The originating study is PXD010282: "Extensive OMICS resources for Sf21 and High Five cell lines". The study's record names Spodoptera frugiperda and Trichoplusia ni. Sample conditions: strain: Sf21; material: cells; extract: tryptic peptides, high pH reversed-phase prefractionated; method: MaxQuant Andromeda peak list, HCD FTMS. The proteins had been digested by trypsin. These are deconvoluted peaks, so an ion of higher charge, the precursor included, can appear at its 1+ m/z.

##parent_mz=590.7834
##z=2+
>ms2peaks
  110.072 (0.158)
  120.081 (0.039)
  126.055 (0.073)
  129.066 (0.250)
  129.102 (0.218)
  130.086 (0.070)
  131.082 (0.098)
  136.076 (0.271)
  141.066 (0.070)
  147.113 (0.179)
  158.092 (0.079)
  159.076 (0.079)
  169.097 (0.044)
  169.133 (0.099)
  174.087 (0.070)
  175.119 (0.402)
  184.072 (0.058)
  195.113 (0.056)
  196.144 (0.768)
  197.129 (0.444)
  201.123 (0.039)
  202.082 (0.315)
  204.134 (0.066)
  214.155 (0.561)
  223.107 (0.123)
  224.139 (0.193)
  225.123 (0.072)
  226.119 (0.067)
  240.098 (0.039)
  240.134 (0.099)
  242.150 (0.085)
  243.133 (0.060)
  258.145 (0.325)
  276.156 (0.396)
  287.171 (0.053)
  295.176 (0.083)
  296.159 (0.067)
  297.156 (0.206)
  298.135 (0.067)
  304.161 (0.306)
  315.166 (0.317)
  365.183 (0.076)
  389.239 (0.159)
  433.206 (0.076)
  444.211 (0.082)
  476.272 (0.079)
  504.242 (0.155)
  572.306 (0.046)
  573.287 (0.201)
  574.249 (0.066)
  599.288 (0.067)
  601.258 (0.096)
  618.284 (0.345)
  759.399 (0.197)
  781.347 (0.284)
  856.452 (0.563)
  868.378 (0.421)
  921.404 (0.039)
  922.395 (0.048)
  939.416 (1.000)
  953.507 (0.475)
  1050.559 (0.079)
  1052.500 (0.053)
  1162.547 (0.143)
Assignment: QIASYNAEER 0.99
Monoisotopic mass: 1179.5520 Da | Mass error: +0.2 ppm | Backbone bonds with an ion: 9 of 9 | Species: Spodoptera frugiperda | Measured neutral mass: 1179.552 Da | Specificity: one end was not made by the enzyme
Peak labels:
136.08	imm Y
158.09	y1-17
175.12	y1
214.16	a2
224.14	b2-18
225.12	b2-17
242.15	b2
295.18	b3-18
296.16	b3-17
304.16	y2
433.21	y3
504.24	y4
601.26	y5-17
618.28	y5
781.35	y6
868.38	y7
921.40	y8-18
922.40	y8-17
939.42	y8
1052.50	y9